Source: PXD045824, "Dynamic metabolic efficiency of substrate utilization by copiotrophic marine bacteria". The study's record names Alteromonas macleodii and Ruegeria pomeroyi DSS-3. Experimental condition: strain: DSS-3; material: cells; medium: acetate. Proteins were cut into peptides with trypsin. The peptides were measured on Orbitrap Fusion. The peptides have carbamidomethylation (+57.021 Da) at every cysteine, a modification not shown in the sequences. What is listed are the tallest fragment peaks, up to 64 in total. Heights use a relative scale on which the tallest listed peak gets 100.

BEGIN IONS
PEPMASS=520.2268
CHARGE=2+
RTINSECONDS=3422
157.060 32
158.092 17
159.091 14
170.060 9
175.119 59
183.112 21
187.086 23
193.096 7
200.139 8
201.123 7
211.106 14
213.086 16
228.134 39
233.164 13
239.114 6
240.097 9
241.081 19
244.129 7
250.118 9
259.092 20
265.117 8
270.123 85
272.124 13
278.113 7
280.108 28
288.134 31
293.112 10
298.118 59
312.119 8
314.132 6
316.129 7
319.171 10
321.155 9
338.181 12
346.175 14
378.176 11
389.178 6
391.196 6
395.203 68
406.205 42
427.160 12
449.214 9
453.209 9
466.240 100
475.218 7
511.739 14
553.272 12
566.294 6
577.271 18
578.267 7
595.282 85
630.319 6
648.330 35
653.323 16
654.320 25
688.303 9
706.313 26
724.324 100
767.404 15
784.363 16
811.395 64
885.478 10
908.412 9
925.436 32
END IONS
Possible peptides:
1. EWEEAGYR [99%]
Modifications: none | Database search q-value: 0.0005 | Taxon: Ruegeria pomeroyi | Precursor neutral mass: 1038.439 Da | Stretches of unproven order: E1-W2
Explained peaks: {"724.324": "y6", "466.240": "y4", "595.282": "y5", "395.203": "y3", "175.119": "y1", "298.118": "b2-H2O", "288.134": "a2", "706.313": "y6-H2O", "259.092": "internal EE", "241.081": "internal EE-H2O", "577.271": "y5-H2O", "158.092": "y1-NH3", "159.091": "imm. W", "427.160": "b3-H2O", "338.181": "y2", "378.176": "y3-NH3", "449.214": "y4-NH3", "321.155": "y2-NH3", "316.129": "b2"}
Looks chimeric with: INYELSGSR/2 at m/z 519.76, with b2 228.134, y3 319.171, b3 391.196, y4 406.205, y6 648.330, y7 811.395, y8 925.436